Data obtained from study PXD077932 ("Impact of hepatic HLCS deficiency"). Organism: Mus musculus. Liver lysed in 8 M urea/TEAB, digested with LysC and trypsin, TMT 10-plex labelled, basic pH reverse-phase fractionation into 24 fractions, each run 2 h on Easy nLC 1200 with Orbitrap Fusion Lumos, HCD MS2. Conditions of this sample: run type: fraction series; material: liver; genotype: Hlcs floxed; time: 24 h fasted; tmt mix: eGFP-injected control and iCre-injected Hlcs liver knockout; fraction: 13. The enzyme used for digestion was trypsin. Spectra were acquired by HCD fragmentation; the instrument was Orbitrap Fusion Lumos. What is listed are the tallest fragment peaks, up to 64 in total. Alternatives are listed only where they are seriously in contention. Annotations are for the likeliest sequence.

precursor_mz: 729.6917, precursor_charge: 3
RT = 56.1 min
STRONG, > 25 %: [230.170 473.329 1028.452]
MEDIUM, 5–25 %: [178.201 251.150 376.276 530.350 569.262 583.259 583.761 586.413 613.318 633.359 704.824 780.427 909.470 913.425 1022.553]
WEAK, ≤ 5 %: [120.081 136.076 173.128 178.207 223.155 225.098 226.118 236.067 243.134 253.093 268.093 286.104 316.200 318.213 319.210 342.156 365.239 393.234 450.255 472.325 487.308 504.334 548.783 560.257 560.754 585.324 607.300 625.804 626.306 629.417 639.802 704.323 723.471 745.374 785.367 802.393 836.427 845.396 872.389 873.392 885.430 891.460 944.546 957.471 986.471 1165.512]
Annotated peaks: 376.276 y_1 +K(+229.16) | 473.329 y_2 +P | 633.359 y_3 +C(+57.02) | 780.427 y_4 +F | 909.470 y_5 +E | 1022.553 y_6 +L | 393.234 b_1 +(+229.16)-Y | 450.255 b_2 +G | 613.318 b_3 +Y | 785.367 b_5 +DG | 913.425 b_6 +Q | 1028.452 b_7 +D | 1165.512 b_8 +H | 583.259 b_8²⁺ | 639.802 b_9²⁺ +L | 704.323 b_10²⁺ +E | 891.460 y_5-H2O | 365.239 a_1 | 585.324 a_3 | 885.430 a_6 | 223.155 int. HL-CO | 225.098 int. DH-CO | 243.134 int. LE | 251.150 int. HL | 253.093 int. DH | 120.081 Imm-F | 136.076 Imm-Y | 230.170 whole tag | 583.761 b_8²⁺ isotope
Potential peptides: {"(+229.16)-YGYDGQDHLEFC(+57.02)PK(+229.16)": 0.99}
Modifications: a TMT 6/10/11-plex tag on the N-terminus, carbamidomethylation on C12 and a TMT 6/10/11-plex tag on K14
Theoretical neutral mass: 2186.0508 Da
Error: +1.1 ppm
Bond coverage: 12 of 13